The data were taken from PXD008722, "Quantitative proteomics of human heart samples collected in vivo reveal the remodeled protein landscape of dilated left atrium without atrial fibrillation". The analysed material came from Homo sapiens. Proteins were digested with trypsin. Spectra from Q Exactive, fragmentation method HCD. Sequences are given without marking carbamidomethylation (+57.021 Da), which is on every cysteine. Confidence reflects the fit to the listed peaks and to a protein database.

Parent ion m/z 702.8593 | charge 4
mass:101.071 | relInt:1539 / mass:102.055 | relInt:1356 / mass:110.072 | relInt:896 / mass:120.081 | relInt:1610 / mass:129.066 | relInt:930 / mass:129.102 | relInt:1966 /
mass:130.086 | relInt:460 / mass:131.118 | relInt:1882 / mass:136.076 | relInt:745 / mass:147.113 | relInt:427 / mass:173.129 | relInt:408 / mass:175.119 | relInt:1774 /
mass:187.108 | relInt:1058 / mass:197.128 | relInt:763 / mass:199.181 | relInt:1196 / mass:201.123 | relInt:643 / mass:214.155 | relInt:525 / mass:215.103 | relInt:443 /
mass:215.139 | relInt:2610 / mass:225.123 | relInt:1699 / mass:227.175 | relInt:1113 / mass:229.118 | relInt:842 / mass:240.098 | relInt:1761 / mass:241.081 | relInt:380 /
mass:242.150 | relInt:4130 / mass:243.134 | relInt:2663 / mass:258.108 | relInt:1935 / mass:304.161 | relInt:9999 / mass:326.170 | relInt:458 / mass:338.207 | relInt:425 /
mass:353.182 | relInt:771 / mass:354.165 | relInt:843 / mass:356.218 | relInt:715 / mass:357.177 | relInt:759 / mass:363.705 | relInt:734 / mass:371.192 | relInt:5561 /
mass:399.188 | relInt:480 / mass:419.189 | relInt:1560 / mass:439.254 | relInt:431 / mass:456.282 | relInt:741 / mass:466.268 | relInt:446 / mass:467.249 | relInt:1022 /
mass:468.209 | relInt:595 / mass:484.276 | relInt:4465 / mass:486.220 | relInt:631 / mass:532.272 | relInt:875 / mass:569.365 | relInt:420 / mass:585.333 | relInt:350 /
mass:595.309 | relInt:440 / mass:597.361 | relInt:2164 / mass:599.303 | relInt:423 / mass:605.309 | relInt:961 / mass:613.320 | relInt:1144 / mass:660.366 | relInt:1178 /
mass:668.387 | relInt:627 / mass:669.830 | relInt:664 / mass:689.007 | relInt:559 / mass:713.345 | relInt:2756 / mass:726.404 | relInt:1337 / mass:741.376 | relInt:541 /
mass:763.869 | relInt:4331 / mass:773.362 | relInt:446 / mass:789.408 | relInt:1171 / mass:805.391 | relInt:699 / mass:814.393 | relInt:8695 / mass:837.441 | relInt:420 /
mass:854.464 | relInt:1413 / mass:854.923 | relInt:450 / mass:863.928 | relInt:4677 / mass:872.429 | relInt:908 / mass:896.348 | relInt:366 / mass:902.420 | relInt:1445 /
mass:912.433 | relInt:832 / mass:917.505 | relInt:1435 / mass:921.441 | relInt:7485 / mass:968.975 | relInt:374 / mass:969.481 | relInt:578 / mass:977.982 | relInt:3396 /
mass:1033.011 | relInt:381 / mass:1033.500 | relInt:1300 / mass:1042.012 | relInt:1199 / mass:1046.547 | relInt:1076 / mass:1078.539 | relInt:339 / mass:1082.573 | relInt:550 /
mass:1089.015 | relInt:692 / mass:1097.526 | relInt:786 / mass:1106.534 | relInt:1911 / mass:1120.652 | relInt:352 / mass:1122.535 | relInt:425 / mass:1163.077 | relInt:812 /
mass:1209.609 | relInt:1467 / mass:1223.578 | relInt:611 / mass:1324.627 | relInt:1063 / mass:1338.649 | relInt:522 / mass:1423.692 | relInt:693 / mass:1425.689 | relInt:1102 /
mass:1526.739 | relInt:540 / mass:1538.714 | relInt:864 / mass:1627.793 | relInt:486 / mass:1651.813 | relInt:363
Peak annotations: y1 +R at 175.119, y2 +E at 304.161, y3 +N(deam) at 419.189, y4 +L at 532.272, y5 +K at 660.366, y6 +E at 789.408, y7 +K at 917.505, y8 +E at 1046.547, y9 +Y at 1209.609, y9++ at 605.309, y10 +E at 1338.649, y10++ at 669.830, y11 +S at 1425.689, y11++ at 713.345, y12 +T at 1526.739, y12++ at 763.869, y13 +T at 1627.793, y13++ at 814.393, y14++ +V at 863.928, y15++ +D at 921.441, y16++ +L at 977.982, y17++ +Q at 1042.012, y18++ +E at 1106.534, y19++ +I at 1163.077, b2 +IQ at 242.150, b3 +E at 371.192, b4 +I at 484.276, b5 +I at 597.361, b6 +E at 726.404, b7 +Q at 854.464, b9 +LD at 1082.573, y13-H2O++ at 805.391, y14-H2O++ at 854.923, y15-H2O++ at 912.433, y16-H2O++ at 968.975, y17-H2O++ at 1033.011, y17-NH3++ at 1033.500, y18-H2O++ at 1097.526, b2-NH3 at 225.123, b3-H2O at 353.182, b3-NH3 at 354.165, b4-H2O at 466.268, b4-NH3 at 467.249, b7-NH3 at 837.441, a2 at 214.155, a4 at 456.282, a5 at 569.365, int VT-CO at 173.129, int DV-CO at 187.108, int II-CO at 199.181, int VT at 201.123, int DV at 215.103, int EI-CO at 215.139, int II at 227.175, int LD at 229.118, int QE-H2O at 240.098, int EI at 243.134, int QE at 258.108, int EII-H2O at 338.207, int EII at 356.218, int QLD at 357.177, int EQLD at 486.220, imm. Q at 101.071, imm. E at 102.055, imm. Y at 136.076, y16-H2O++ isotope at 969.481
Match: IQEIIEQLDVTTSEYEKEKLN(deam)ER (prob. 99%)
Mods: deamidation on N21
Chemical formula: C121H198N30O46
Monoisotopic mass: 2807.4076 Da
Explained intensity: 82%
From protein: 60 kDa heat shock protein, mitochondrial (HSPD1, P10809)
Protein positions: 371-393
Species: Homo sapiens